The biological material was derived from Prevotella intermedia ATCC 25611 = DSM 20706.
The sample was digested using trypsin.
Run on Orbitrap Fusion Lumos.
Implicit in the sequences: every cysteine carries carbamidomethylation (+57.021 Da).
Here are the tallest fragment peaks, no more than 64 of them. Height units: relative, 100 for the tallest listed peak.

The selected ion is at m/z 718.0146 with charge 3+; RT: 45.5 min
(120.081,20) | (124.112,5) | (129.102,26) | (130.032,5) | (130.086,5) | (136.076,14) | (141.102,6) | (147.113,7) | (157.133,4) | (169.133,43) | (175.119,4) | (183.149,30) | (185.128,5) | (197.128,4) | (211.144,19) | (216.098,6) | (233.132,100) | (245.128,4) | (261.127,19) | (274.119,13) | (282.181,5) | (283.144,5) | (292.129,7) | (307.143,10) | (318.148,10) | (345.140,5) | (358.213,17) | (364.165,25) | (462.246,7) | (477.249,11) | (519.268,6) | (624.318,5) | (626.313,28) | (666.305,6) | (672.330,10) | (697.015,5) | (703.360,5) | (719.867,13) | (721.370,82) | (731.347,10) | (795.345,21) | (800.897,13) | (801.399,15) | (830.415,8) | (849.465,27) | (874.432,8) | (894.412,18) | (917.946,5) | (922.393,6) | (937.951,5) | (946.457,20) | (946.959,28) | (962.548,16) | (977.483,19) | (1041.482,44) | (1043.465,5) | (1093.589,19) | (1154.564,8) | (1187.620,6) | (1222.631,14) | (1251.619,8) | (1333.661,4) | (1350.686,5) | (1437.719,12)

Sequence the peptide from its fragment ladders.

Given a precursor m/z of 718.0146 and a charge of 3+, the neutral mass equals 2151.022 Da.

The y ions, taken from the C-terminus, build up from water plus a proton (19.018):
y1 147.113: +128.095 = K
y2 307.143: +160.030 = C(+57.02)
y3 364.165: +57.022 = G
y4 477.249: +113.084 = L/I
y5 624.318: +147.069 = F
y6 721.370: +97.052 = P
y7 849.465: +128.095 = K
y8 962.548: +113.083 = L/I
y9 1093.589: +131.041 = M
y10 1222.631: +129.042 = E
y11 1350.686: +128.055 = Q
y12 1437.719: +87.033 = S
From the final y ion to the full peptide (MH+): 714.31 = a gap of unknown composition

b ladder as read from the N-terminus, with a proton (1.007) as the base:
b2 261.127: +260.120 = maybe L/I + M(+15.99), or P + Y; order not shown
b3 318.148: +57.021 = G

The complement of y 1437.719 lies 397.17 from b 318.148: a gap of unknown composition

The steps fix [260.120 Da]G[397.17 Da]SQEMLKPFLGCK, where a mass stands for residues that they leave open. I and L are not distinguished.

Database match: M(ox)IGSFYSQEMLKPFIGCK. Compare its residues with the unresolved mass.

260.120 = M(ox)I (calculated 260.119)
397.17 = SFY (calculated 397.164)
The peptide's calculated mass is 2151.020 Da.

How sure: firm, 99%
Fragment annotation:
mz,ion
147.113,y1
307.143,y2
364.165,y3
477.249,y4
624.318,y5
721.370,y6
849.465,y7
962.548,y8
1093.589,y9
1222.631,y10
1350.686,y11
1437.719,y12
800.897,y13++
874.432,y14++
917.946,y15++
946.457,y16++
261.127,b2
318.148,b3
129.102,y1-H2O
130.086,y1-NH3
1333.661,y11-NH3
937.951,y16-NH3++
197.128,b2-CH4SO
233.132,a2
216.098,internal SQ
245.128,internal PF
274.119,internal GSF-H2O
292.129,internal GSF
345.140,internal SQE
358.213,internal PFI
120.081,immonium F
136.076,immonium Y
801.399,y13++ isotope
946.959,y16++ isotope